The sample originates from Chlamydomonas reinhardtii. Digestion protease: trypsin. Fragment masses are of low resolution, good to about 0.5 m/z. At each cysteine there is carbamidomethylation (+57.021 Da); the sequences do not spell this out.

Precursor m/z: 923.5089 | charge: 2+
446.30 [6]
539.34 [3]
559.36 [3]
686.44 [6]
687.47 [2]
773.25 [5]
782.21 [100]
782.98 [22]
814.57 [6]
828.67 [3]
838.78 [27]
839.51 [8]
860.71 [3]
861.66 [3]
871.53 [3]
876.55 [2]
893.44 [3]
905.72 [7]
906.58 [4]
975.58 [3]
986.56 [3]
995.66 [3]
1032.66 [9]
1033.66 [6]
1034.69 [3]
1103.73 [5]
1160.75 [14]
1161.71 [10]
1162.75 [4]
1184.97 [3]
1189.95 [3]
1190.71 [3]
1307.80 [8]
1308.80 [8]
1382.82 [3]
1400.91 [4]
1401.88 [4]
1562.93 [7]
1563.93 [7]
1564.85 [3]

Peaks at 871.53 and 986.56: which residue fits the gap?
Taking the difference yields 115.03, in agreement with aspartate (D), residue mass 115.03.

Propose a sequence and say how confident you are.
AVLPSAFGAGDSLTIWLK
Estimated probability: 99%

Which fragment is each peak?
ion	m/z
y15²⁺	782.21
y16²⁺	838.78
y11	1160.75
y11 iso1	1161.71
y9	1032.66
y12	1307.80
y15 iso1	1563.93
y15	1562.93
y3	446.30
y9 iso1	1033.66
b9	814.57
b7	686.44
y10	1103.73
b15 iso1	1401.88
b15	1400.91
b11	986.56
b10	871.53
b6	539.34
y4	559.36
y7	860.71
y8	975.58
b15-H2O	1382.82
b7 iso1	687.47